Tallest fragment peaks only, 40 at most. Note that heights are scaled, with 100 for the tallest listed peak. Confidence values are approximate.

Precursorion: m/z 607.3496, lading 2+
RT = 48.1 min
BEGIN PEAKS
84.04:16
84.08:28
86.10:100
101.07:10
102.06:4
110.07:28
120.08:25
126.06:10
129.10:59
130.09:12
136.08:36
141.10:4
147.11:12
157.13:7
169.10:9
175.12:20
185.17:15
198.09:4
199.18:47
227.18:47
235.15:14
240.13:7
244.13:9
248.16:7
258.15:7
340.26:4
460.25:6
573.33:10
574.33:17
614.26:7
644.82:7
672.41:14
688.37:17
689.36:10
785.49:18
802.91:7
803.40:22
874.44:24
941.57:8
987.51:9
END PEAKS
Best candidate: NGTGVIVISPTR
How sure: 0.99
PTMs: none | Monoisotopic mass: 1212.6826 Da | Error: +1.7 ppm | Explained intensity: 26% | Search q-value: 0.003 | Protein match: ATP-dependent RNA helicase (BN1205_097020, B9PIG8) | Organism: Toxoplasma gondii
Fragment annotation:
BEGIN PEAKS
84.04:16 (unknown)
84.08:28 (unknown)
86.10:100 (imm L/I)
101.07:10 (unknown)
102.06:4 (unknown)
110.07:28 (unknown)
120.08:25 (unknown)
126.06:10 (unknown)
129.10:59 (unknown)
130.09:12 (unknown)
136.08:36 (unknown)
141.10:4 (unknown)
147.11:12 (unknown)
157.13:7 (unknown)
169.10:9 (unknown)
175.12:20 (y1)
185.17:15 (unknown)
198.09:4 (unknown)
199.18:47 (unknown)
227.18:47 (unknown)
235.15:14 (unknown)
240.13:7 (internal TGV-H2O)
244.13:9 (unknown)
248.16:7 (unknown)
258.15:7 (internal TGV)
340.26:4 (unknown)
460.25:6 (y4)
573.33:10 (y5)
574.33:17 (unknown)
614.26:7 (unknown)
644.82:7 (unknown)
672.41:14 (y6)
688.37:17 (unknown)
689.36:10 (unknown)
785.49:18 (y7)
802.91:7 (unknown)
803.40:22 (unknown)
874.44:24 (unknown)
941.57:8 (y9)
987.51:9 (unknown)
END PEAKS

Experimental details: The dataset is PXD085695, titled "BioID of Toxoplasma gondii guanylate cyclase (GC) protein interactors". Sample species: Toxoplasma gondii RH. Recorded for this sample: strain: RH; material: tachyzoites (purified from human foreskin fibroblasts); treatment: biotin 160 µM; time: 18 h; medium: D10 medium on human foreskin fibroblasts; extract: streptavidin pull-down of biotinylated proteins, on-bead trypsin digest. Enzyme used for proteolysis: trypsin. Measured on Q Exactive.